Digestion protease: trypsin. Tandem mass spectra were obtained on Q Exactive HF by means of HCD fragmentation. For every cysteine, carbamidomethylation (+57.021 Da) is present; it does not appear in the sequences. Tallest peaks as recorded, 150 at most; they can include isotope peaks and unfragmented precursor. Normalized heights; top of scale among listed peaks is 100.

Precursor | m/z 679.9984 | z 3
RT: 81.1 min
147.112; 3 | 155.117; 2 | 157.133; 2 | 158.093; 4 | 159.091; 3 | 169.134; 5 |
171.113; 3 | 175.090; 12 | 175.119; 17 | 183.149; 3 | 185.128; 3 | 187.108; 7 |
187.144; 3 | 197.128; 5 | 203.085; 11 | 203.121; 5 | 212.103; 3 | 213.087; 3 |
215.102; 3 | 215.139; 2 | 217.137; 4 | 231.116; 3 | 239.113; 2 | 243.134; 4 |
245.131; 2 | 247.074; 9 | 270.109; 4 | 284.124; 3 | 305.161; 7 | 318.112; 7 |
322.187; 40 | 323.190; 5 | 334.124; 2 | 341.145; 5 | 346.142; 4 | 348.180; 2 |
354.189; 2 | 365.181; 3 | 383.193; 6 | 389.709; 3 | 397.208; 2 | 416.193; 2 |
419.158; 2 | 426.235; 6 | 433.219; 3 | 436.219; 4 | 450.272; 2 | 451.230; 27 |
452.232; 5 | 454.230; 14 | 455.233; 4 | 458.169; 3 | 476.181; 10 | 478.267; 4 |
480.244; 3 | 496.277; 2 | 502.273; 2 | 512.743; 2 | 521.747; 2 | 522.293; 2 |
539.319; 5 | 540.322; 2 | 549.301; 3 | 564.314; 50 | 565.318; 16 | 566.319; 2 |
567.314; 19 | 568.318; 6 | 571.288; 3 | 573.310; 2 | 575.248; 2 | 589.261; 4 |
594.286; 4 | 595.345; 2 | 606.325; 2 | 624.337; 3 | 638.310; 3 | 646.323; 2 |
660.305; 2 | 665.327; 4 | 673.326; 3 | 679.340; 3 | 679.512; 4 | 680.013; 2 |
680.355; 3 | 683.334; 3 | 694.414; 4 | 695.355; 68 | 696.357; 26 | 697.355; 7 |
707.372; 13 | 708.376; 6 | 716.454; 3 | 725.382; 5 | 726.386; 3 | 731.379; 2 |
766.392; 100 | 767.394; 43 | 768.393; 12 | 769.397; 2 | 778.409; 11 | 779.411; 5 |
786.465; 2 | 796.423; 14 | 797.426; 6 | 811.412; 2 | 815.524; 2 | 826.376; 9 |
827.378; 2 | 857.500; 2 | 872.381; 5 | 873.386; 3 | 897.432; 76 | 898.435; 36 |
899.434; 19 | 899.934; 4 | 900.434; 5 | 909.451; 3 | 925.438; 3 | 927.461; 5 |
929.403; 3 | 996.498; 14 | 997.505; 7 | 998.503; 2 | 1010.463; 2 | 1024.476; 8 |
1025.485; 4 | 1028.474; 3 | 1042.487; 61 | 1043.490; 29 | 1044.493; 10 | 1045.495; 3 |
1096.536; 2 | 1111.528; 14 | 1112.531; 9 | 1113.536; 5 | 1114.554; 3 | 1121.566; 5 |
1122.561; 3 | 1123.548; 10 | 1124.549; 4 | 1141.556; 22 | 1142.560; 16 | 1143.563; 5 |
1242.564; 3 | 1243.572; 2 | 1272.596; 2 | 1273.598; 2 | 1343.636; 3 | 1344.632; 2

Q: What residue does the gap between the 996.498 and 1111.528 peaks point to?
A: The residue mass of aspartate (D) is 115.027, which matches the gap of 115.030.

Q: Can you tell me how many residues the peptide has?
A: 19 residues long.

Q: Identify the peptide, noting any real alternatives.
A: {"IGPDALGTAMDVMAMLEFR": 0.99}

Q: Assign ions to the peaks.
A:
175.119: y1
322.187: y2
451.230: y3
564.314: y4
695.355: y5
348.180: y5²⁺
766.392: y6
897.432: y7
996.498: y8
1111.528: y9
1242.564: y10
171.113: b2
383.193: b4
454.230: b5
567.314: b6
624.337: b7
725.382: b8
796.423: b9
927.461: b10
1042.487: b11
1141.556: b12
1272.596: b13
1343.636: b14
158.093: y1-NH3
305.161: y2-NH3
433.219: y3-H2O
925.438: y17-H2O²⁺
365.181: b4-H2O
436.219: b5-H2O
549.301: b6-H2O
606.325: b7-H2O
707.372: b8-H2O
778.409: b9-H2O
909.451: b10-H2O
1024.476: b11-H2O
1123.548: b12-H2O
426.235: a5
539.319: a6
157.133: AL-CO internal
175.090: AM-CO internal
185.128: AL internal
187.108: DV-CO internal
203.085: AM internal
203.121: VM-CO internal
213.087: PD internal
215.102: DV internal
215.139: LE-CO internal
217.137: ML-CO internal
231.116: VM internal
243.134: LE internal
245.131: ML internal
247.074: MD internal
270.109: GPD internal
284.124: PDA internal
318.112: AMD internal
334.124: MAM internal
341.145: GPDA internal
346.142: MDV internal
397.208: PDAL internal
419.158: TAMD internal
323.190: y2 isotope
452.232: y3 isotope
455.233: b5 isotope
540.322: a6 isotope
565.318: y4 isotope
566.319: y4 2nd isotope
568.318: b6 isotope
696.357: y5 isotope
697.355: y5 2nd isotope
708.376: b8-H2O isotope
726.386: b8 isotope
767.394: y6 isotope
768.393: y6 2nd isotope
769.397: y6 3rd isotope
779.411: b9-H2O isotope
797.426: b9 isotope
898.435: y7 isotope
899.434: y7 2nd isotope
900.434: y7 3rd isotope
997.505: y8 isotope
998.503: y8 2nd isotope
1025.485: b11-H2O isotope
1043.490: b11 isotope
1044.493: b11 2nd isotope
1045.495: b11 3rd isotope
1112.531: y9 isotope
1113.536: y9 2nd isotope
1124.549: b12-H2O isotope
1142.560: b12 isotope
1143.563: b12 2nd isotope
1243.572: y10 isotope
1273.598: b13 isotope
1344.632: b14 isotope

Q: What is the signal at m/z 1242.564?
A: m/z: 1242.564 | Ion: y10 | Description: the last 10 residues (MDVMAMLEFR), charge 1+

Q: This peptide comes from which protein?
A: FadR family transcriptional regulator (H16_B0126, Q0K4Z2), residues 100 to 118.

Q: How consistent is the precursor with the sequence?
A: The theoretical m/z is 679.9984, which gives an error of 0.0 ppm.